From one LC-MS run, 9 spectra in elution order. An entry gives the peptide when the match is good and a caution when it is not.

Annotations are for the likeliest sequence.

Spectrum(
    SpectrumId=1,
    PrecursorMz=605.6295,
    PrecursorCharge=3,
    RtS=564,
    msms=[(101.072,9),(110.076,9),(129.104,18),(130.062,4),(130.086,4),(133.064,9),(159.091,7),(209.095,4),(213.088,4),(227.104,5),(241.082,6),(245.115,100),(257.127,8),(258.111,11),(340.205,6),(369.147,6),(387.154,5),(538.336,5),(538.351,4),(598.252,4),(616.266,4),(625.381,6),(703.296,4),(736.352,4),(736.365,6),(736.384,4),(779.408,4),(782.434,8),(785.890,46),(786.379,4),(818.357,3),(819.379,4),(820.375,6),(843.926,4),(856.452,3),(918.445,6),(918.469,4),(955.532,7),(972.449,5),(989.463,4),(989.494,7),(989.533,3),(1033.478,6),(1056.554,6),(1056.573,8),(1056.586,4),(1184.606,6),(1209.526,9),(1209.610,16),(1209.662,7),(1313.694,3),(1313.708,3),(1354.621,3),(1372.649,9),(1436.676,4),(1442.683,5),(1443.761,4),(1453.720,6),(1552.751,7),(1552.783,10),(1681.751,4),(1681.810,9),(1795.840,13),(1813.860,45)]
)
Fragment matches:
a2	101.072
y2-18	227.104
y2	245.115
b3	258.111
internal PNK	340.205
b4-18	369.147
b4	387.154
internal PNKVV	538.336
b6-18	598.252
b6	616.266
b7	703.296
b14^2	736.352
y14^2	779.408
y7	782.434
b15^2	785.890
b15^2+i	786.379
y15^2	843.926
b10	1033.478
b13-18	1354.621
b13	1372.649
b14-18	1453.720
b15-18	1552.751
Potential peptides:
1) GAEEQTSKDSPNKVVPE (very strong, 99%)
Intensity explained: 47%
From protein: Trans-Golgi network integral membrane protein 2 (TGOLN2, O43493)
Location: 239-255
Species: Homo sapiens
Precursor neutral mass: 1813.867 Da

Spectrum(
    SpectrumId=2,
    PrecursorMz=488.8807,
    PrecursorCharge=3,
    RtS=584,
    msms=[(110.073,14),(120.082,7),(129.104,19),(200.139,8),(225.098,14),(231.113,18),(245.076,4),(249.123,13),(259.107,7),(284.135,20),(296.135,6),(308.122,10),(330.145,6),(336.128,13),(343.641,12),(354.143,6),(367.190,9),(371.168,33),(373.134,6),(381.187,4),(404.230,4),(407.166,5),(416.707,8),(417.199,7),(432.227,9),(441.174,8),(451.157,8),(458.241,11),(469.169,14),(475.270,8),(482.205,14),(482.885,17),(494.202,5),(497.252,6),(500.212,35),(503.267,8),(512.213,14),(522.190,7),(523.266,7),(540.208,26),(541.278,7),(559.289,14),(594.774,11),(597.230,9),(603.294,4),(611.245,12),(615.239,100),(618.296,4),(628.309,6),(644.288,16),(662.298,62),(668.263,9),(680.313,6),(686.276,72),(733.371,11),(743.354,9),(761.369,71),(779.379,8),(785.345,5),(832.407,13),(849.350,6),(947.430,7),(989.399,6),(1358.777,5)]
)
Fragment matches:
immonium H	110.073
immonium F	120.082
internal AK	200.139
internal SH	225.098
internal DE	245.076
a2	249.123
b2-18	259.107
y3	284.135
internal SHA	296.135
y6^2	308.122
b3-18	330.145
internal ESH-18	336.128
y7^2	343.641
internal ESH	354.143
y4	371.168
b7-18^2	381.187
b8-18^2	416.707
b8-17^2	417.199
internal KTCV	432.227
b4-18	458.241
internal DESH	469.169
y5-18	482.205
p-18^3	482.885
y5	500.212
b5-18	559.289
y12^2	594.774
y6-18	597.230
y6	615.239
b6-18	662.298
y7-18	668.263
b6	680.313
y7	686.276
b7-18	761.369
b7	779.379
y8	785.345
b8-18	832.407
b9-18	947.430
y10	989.399
Potential peptides:
1) EFAKTCVADESHAG (very strong, 99%)
Intensity explained: 74%
From protein: Albumin (ALB, P02769)
Location: 72-85
Species: Bos taurus
Precursor neutral mass: 1463.620 Da

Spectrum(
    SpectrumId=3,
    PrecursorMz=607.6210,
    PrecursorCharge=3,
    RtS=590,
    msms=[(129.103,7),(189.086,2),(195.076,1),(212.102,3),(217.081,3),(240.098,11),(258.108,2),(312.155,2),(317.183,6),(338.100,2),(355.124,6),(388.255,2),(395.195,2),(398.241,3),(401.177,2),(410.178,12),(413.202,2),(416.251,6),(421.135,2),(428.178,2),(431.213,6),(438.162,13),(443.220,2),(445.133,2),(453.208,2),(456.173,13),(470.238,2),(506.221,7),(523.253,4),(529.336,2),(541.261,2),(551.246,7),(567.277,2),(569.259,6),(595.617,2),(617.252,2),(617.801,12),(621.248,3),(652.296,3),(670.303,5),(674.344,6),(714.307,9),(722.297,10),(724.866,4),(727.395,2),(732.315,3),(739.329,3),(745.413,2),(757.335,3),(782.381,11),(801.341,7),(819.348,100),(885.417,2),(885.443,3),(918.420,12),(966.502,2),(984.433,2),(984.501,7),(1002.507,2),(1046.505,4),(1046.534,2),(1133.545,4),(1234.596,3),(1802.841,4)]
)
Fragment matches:
internal TS	189.086
internal DT	217.081
b2-18	240.098
b2	258.108
internal TSK	317.183
b3-18	355.124
y7-18^2	401.177
y7^2	410.178
internal VPTD	413.202
internal TSKV	416.251
internal DTIT	431.213
b8-18^2	443.220
b4-18	456.173
internal PTDR	470.238
y4	506.221
y10^2	567.277
b5-18	569.259
y11^2	617.801
y5	621.248
b6-18	670.303
y12^2	674.344
internal PTDRED	714.307
y6	722.297
y13^2	724.866
b7-18	757.335
y14^2	782.381
y7-18	801.341
y7	819.348
y8	918.420
b9-18	984.501
b9	1002.507
y9	1046.505
y10	1133.545
y11	1234.596
Potential peptides:
1) EQDTITSKVPTDREDS (very strong, 99%)
Intensity explained: 76%
From protein: Semaphorin-4D (SEMA4D, Q92854)
Location: 818-833
Species: Homo sapiens
Precursor neutral mass: 1819.841 Da

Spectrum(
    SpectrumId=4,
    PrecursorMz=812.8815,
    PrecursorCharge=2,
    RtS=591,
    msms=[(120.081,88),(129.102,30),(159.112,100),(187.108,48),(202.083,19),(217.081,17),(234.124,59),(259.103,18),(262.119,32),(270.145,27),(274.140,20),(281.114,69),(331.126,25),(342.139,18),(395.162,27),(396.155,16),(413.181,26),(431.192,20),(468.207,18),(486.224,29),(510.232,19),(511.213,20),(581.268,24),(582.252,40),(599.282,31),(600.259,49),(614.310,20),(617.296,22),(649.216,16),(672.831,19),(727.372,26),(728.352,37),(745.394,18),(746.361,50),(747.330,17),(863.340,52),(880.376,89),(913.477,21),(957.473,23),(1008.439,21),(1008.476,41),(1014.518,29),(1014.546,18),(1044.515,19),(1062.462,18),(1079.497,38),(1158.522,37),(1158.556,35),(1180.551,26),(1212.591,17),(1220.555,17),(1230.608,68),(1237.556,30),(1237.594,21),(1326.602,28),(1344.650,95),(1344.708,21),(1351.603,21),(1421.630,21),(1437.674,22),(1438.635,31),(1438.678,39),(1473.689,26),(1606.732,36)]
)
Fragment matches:
immonium F	120.081
a2	159.112
b2	187.108
internal SN	202.083
internal SE	217.081
internal NF-28	234.124
internal SNG	259.103
internal NF	262.119
internal PAT	270.145
b3	274.140
y2	281.114
internal SEN	331.126
y3	395.162
internal PATSE	486.224
y11-17^2	582.252
b7-18	599.282
b7-17	600.259
b7	617.296
b14^2	672.831
b8-18	727.372
b8-17	728.352
b8	745.394
b15^2	746.361
y8-17	863.340
y8	880.376
b10	913.477
y9	1008.476
b11	1014.518
y10-17	1062.462
y10	1079.497
y11	1180.551
b13-18	1212.591
y12-17	1220.555
b13	1230.608
y12	1237.556
b14-18	1326.602
b14	1344.650
y13	1351.603
y14-17	1421.630
y14	1438.635
b15-18	1473.689
Potential peptides:
1) SVSNGTAKPATSENFD (very strong, 99%)
Intensity explained: 74%
From protein: Transmembrane protein 87B (TMEM87B, Q96K49)
Location: 494-509
Species: Homo sapiens
Precursor neutral mass: 1623.748 Da

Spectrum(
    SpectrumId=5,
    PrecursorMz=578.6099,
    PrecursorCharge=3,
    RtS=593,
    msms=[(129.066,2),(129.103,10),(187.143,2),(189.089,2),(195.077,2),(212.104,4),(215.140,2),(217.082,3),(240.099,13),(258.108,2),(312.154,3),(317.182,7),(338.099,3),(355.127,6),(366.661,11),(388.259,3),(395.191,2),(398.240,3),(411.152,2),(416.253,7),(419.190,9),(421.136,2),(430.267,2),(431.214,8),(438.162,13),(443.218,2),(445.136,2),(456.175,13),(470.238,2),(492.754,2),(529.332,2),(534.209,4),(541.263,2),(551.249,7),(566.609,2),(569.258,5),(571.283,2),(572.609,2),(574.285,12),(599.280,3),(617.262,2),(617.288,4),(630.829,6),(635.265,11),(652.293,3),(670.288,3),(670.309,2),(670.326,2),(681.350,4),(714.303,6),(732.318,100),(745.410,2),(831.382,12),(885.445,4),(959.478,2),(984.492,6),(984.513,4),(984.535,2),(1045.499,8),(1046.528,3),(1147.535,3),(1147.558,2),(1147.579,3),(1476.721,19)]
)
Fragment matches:
internal TI-28	187.143
internal TS	189.089
internal TI	215.140
internal DT	217.082
b2-18	240.099
b2	258.108
internal TSK	317.182
b3-18	355.127
y6^2	366.661
internal TSKV	416.253
y3	419.190
internal ITSK	430.267
internal DTIT	431.214
b8-18^2	443.218
b4-18	456.175
internal PTDR	470.238
b9-18^2	492.754
y4	534.209
b5-18	569.258
p-18^3	572.609
y10^2	574.285
internal PTDRE	599.280
y5-18	617.262
y11^2	630.829
y5	635.265
b6-18	670.309
y12^2	681.350
y6-18	714.303
y6	732.318
y7	831.382
b8-18	885.445
y8	959.478
b9-18	984.492
y9	1046.528
y10	1147.558
y13	1476.721
Potential peptides:
1) EQDTITSKVPTDRED (very strong, 99%)
Intensity explained: 75%
From protein: Semaphorin-4D (SEMA4D, Q92854)
Location: 818-832
Species: Homo sapiens
Precursor neutral mass: 1732.808 Da

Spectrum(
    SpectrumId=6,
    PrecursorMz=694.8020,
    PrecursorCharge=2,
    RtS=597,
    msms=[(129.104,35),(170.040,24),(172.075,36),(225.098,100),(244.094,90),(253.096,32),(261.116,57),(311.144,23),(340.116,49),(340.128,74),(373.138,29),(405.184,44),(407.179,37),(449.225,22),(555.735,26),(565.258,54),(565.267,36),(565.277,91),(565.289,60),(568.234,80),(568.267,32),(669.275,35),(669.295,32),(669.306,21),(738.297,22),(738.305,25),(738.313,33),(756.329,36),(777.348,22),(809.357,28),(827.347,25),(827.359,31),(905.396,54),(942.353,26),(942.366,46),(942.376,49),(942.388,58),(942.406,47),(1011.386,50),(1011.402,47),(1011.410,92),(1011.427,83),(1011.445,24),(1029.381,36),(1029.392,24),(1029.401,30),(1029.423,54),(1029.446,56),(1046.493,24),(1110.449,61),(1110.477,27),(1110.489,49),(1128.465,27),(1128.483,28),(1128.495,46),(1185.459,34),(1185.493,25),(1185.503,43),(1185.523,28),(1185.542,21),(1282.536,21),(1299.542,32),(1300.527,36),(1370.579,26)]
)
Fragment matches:
b2	225.098
y3-17	244.094
y3	261.116
b3	340.128
b8-18^2	405.184
b11-18^2	555.735
b5	568.234
b6	669.275
b7-18	738.305
b7	756.329
b8-18	809.357
b8	827.347
b9	942.376
b10-18	1011.402
b10	1029.401
b11-18	1110.477
b11	1128.483
b12	1185.503
b13-17	1282.536
b13	1299.542
b13+i	1300.527
Potential peptides:
1) SHDLDTSADSVGNA (very strong, 99%)
Intensity explained: 35%
From protein: 5'-3' exonuclease PLD3 (PLD3, Q8IV08)
Location: 473-486
Species: Homo sapiens
Precursor neutral mass: 1387.589 Da

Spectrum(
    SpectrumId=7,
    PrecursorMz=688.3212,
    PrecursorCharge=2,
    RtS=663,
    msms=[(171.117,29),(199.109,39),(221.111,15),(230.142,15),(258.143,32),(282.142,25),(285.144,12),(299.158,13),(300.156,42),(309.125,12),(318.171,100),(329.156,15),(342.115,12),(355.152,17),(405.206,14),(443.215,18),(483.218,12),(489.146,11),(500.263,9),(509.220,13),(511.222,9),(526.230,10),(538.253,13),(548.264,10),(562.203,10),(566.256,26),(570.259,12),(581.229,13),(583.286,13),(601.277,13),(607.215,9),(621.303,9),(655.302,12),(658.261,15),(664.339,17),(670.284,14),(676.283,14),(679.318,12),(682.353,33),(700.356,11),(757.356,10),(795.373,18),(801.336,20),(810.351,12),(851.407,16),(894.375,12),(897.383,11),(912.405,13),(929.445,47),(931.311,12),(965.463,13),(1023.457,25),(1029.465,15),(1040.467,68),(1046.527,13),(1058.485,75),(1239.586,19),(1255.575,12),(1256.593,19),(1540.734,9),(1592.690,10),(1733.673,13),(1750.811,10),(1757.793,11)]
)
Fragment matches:
internal GL	171.117
internal PT	199.109
y2	221.111
a3	230.142
b3	258.143
y3-18	300.156
y3	318.171
b5	443.215
b6-17	483.218
b6	500.263
b7-18	583.286
b7	601.277
y6-18	658.261
y6	676.283
p-18^2	679.318
b8-18	682.353
b8	700.356
y7-18	757.356
b10-17	912.405
b10	929.445
y10-18	1029.465
b11-18	1040.467
b11	1058.485
b13-17	1239.586
b13	1256.593
Potential peptides:
1) SGLANGTVNDEPTT (very strong, 99%)
Intensity explained: 57%
From protein: NEDD4-like E3 ubiquitin-protein ligase WWP2 (WWP2, O00308)
Location: 228-241
Species: Homo sapiens
Precursor neutral mass: 1374.628 Da

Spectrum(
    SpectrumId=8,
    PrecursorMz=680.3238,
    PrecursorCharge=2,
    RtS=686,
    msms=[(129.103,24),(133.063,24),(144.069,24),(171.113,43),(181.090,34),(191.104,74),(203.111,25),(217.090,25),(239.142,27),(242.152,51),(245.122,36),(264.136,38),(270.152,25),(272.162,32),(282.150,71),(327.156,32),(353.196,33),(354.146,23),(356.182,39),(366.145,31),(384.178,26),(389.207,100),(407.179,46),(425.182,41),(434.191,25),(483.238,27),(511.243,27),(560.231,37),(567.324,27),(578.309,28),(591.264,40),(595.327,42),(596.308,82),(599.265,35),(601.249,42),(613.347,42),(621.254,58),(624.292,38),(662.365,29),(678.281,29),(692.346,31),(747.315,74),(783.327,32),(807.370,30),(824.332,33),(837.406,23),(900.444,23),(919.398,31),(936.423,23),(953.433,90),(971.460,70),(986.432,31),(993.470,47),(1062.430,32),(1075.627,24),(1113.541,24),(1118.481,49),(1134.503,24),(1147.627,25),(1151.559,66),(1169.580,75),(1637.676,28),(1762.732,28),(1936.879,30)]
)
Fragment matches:
b2	171.113
y2	191.104
b3	242.152
b4	356.182
y4	389.207
b7-18	595.327
b7-17	596.308
b7	613.347
y7	747.315
b10-18	953.433
b10	971.460
y10-18	986.432
y11	1118.481
b12-18	1151.559
b12	1169.580
Potential peptides:
1) GLANGTVNDEPTTA (strong, 90%)
Intensity explained: 38%
From protein: NEDD4-like E3 ubiquitin-protein ligase WWP2 (WWP2, O00308)
Location: 229-242
Species: Homo sapiens
Precursor neutral mass: 1358.633 Da

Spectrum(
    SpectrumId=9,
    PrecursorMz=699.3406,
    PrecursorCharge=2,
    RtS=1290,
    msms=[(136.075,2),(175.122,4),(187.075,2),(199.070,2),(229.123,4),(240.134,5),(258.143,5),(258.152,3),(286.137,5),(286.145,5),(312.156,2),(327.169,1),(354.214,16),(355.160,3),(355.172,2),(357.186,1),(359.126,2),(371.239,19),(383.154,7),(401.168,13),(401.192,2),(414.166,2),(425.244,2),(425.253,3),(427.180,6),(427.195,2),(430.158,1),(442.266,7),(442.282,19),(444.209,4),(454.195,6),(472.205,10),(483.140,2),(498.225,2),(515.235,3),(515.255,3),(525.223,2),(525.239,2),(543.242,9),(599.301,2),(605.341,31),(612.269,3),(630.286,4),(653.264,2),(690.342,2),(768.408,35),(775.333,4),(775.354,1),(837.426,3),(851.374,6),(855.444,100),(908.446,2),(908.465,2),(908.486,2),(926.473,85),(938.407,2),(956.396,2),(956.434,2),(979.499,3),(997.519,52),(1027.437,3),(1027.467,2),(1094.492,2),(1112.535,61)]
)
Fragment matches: -
Potential peptides: unassigned
Precursor neutral mass: 1396.667 Da

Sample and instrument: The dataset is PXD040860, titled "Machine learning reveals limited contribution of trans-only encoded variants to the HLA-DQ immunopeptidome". The sample analysed here came from Homo sapiens. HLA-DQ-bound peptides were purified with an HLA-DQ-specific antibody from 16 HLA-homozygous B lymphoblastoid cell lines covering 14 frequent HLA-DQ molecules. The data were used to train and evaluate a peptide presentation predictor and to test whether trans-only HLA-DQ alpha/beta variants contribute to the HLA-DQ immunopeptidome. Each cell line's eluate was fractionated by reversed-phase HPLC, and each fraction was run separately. Conditions of this sample: run type: fraction series; strain: IHW09060; material: HLA-homozygous B lymphoblastoid cells; medium: RPMI with 15% fetal bovine serum and sodium pyruvate; extract: HLA-DQ-bound peptides (SPVL3 antibody affinity eluate); fraction: RP-HPLC fraction 16. The workflow contained no protease digestion step. Spectra from TripleTOF 5600.